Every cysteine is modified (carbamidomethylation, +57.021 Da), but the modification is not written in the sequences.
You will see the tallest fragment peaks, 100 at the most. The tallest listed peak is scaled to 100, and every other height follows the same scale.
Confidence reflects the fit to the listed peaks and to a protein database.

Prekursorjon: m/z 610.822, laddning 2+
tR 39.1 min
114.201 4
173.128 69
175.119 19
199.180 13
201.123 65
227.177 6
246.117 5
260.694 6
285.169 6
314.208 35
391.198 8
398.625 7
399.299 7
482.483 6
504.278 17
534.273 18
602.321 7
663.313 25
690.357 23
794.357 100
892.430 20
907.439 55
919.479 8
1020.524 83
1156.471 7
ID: TVLIMEMIN(+0.98)R [95%]
PTMs: deamidation on N9 | Molecular formula: C52H93N13O16S2 | Calculated monoisotopic mass: 1219.6305 Da | Matched intensity: 79% | Bonds covered: 6 of 9 | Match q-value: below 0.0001 | Measured neutral mass: 1219.629 Da
Peak annotations: 173.128 -> a2 | 175.119 -> y1 | 199.180 -> internal LI-CO | 201.123 -> b2 | 227.177 -> internal LI | 314.208 -> b3 | 534.273 -> y4 | 663.313 -> y5 | 794.357 -> y6 | 907.439 -> y7 | 1020.524 -> y8

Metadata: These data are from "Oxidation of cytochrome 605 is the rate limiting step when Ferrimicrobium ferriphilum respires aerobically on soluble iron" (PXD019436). This sample is of Ferrimicrobium acidiphilum DSM 19497 origin. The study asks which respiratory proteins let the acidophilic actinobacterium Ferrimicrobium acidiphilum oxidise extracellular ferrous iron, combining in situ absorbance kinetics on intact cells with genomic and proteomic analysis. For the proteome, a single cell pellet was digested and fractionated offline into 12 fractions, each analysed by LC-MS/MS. The sample: strain: DSM 19497; material: cells. Peptides were produced with trypsin as the protease. Acquired on Orbitrap Fusion with HCD.